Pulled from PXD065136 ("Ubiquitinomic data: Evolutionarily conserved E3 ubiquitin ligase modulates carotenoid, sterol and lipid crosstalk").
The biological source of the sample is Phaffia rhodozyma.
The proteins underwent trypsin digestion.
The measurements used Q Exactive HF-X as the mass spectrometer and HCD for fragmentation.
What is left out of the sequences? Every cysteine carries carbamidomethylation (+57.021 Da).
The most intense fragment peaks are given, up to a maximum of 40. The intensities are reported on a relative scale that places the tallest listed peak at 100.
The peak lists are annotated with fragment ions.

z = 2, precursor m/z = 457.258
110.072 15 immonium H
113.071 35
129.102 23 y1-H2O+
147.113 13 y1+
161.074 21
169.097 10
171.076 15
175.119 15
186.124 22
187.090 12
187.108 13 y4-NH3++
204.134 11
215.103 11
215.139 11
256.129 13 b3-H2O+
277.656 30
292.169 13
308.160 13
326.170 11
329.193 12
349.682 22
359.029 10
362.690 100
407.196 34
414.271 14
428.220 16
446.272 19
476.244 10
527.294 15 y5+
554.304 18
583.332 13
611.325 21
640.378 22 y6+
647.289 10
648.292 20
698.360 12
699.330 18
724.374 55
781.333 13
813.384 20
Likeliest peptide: SSVLHVGSK (very likely, 90%)
Mods: none
Explained intensity: 15%
Bonds covered: 3 of 8
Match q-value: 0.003
Taxon: Phaffia rhodozyma
Neutral mass: 912.501 Da
Order not shown by the fragments: S1-V3, H5-S8